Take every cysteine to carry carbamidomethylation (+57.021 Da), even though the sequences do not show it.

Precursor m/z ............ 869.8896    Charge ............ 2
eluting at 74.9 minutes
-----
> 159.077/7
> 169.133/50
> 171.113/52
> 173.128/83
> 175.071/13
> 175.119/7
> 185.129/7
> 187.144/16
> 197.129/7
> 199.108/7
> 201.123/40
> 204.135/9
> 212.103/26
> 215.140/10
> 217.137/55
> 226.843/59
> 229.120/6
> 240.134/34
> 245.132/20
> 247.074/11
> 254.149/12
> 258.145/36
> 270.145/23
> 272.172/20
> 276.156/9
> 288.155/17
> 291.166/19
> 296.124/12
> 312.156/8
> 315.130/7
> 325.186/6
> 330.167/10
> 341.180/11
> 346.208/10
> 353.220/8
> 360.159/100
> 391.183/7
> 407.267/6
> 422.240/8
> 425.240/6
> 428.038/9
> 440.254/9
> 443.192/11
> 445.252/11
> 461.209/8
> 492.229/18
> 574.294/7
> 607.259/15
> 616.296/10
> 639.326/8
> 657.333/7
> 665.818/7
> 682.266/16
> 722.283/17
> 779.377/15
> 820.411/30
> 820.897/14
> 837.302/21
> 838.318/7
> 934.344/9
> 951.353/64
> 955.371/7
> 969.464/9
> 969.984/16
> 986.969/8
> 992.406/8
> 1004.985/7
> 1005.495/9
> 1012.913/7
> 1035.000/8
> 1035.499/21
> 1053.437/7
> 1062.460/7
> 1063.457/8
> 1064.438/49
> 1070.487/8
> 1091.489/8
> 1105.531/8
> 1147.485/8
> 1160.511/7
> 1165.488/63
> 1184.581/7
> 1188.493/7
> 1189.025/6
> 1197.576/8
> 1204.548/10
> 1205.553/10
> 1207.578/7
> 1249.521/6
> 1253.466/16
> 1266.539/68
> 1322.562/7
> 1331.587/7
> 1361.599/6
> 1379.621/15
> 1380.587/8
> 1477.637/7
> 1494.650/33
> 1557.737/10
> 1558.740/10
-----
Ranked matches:
1. LMDLTTLNDDDTDEK - almost certain, 99%
Modified residues: none | Elemental formula: C70H115N17O32S | Bond coverage: 12 of 14 | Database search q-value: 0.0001 | Precursor neutral mass: 1737.765 Da | Residues the ladder does not order: L1-M2, E14-K15
Identified fragments:
| m/z | ion |
|---|---|
| 217.137 | a2 |
| 245.132 | b2 |
| 258.145 | y2-H2O |
| 276.156 | y2 |
| 312.156 | internal-DLT-H2O |
| 330.167 | internal-DLT |
| 360.159 | b3 |
| 391.183 | y3 |
| 461.209 | internal-MDLT |
| 492.229 | y4 |
| 574.294 | b5 |
| 607.259 | y5 |
| 657.333 | b6-H2O |
| 722.283 | y6 |
| 837.302 | y7 |
| 934.344 | y8-NH3 |
| 951.353 | y8 |
| 1064.438 | y9 |
| 1147.485 | y10-H2O |
| 1165.488 | y10 |
| 1249.521 | y11-NH3 |
| 1266.539 | y11 |
| 1331.587 | b12-NH3 |
| 1361.599 | y12-H2O |
| 1379.621 | y12 |
| 1477.637 | y13-NH3 |
| 1494.650 | y13 |

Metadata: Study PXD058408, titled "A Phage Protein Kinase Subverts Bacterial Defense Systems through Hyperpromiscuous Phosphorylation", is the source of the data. Taxonomy: Escherichia coli. The study asks how the T7 phage kinase (T7K, gene 0.7) counteracts bacterial defences, using phosphoproteomics of E. coli infected with wild-type T7 and kinase mutants, other phages, or carrying defence systems. The design includes uninfected controls, kinase knockout and catalytic-dead T7 mutants, time courses, and three biological replicates per infection state. Cells were lysed in guanidinium buffer, proteins precipitated on filter plates and digested with trypsin, and phosphopeptides enriched with Fe-NTA beads. Experimental condition: material: cells. The proteins were cleaved with trypsin. The data were collected using HCD fragmentation.